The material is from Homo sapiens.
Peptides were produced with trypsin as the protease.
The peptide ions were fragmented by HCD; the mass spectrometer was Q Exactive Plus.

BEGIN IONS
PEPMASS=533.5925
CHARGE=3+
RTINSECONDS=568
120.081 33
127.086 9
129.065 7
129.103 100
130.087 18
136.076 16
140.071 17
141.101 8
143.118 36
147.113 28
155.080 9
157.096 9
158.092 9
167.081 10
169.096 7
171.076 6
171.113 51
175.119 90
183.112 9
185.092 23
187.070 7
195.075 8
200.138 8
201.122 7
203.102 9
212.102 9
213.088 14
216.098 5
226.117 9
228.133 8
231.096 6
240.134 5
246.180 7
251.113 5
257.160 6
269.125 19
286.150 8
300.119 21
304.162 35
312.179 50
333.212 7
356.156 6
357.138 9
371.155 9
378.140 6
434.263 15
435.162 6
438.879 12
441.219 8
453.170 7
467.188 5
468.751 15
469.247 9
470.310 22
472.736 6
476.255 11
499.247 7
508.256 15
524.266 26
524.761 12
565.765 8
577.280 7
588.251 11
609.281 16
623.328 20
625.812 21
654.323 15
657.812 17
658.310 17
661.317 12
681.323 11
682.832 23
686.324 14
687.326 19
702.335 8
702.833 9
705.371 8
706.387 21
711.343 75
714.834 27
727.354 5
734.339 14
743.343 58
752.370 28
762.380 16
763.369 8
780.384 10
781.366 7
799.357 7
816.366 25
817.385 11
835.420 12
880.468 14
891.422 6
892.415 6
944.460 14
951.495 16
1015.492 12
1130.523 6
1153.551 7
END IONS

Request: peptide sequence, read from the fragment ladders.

Since the precursor at m/z 533.5925 has charge 3+, its neutral mass is 1597.756 Da.

The y ladder begins at 19.018 (water plus a proton) and is read from the C-terminus:
y1 175.119: +156.101 = R
y2 312.179: +137.060 = H
y3 441.219: +129.040 = E
y4 588.251: +147.032 = M(+15.99)
y5 687.326: +99.075 = V
y6 816.366: +129.040 = E
y7 944.460: +128.094 = K
y8 1015.492: +71.032 = A
y9 1130.523: +115.031 = D
End of the y ladder to MH+: 468.24 = a gap that this step does not resolve

b series from the N-terminal end, starting value H+ (1.007):
b2 171.113: +170.106 = a gap that could be A + V, or G + L/I
b3 228.133: +57.020 = G
b? 469.247: +241.114 = a gap that this step does not resolve

These singly charged ions give only part of the sequence: [170.106]G[241.114]DAKEVM[Oxidation]EHR.

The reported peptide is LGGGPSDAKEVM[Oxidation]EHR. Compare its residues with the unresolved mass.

LG accounts for the 170.106 gap (calc. 170.106).
GPS accounts for the 241.114 gap (calc. 241.106).
The whole peptide comes to 1597.752 Da, against 1597.756 measured.

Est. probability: 0.99
Labelled peaks: {"143.12": "a2", "158.09": "y1-NH3", "171.11": "b2", "175.12": "y1", "200.14": "a3", "212.10": "int GGP", "228.13": "b3", "269.13": "int GGGP", "300.12": "int PSD", "312.18": "y2", "371.16": "int PSDA", "441.22": "y3", "469.25": "b6", "472.74": "y7++", "476.26": "y8-CH4SO++", "499.25": "y8-H2O++", "508.26": "y8++", "565.77": "y9++", "577.28": "y10-CH4SO++", "588.25": "y4", "609.28": "y10++", "623.33": "y5-CH4SO", "625.81": "y11-CH4SO++", "654.32": "y12-CH4SO++", "657.81": "y11++", "658.31": "y11++ M+1", "682.83": "y13-CH4SO++", "686.32": "y12++", "687.33": "y5", "711.34": "y14-CH4SO++", "714.83": "y13++", "734.34": "y14-H2O++", "743.34": "y14++", "752.37": "y6-CH4SO", "816.37": "y6", "880.47": "y7-CH4SO", "944.46": "y7", "1015.49": "y8", "1130.52": "y9"}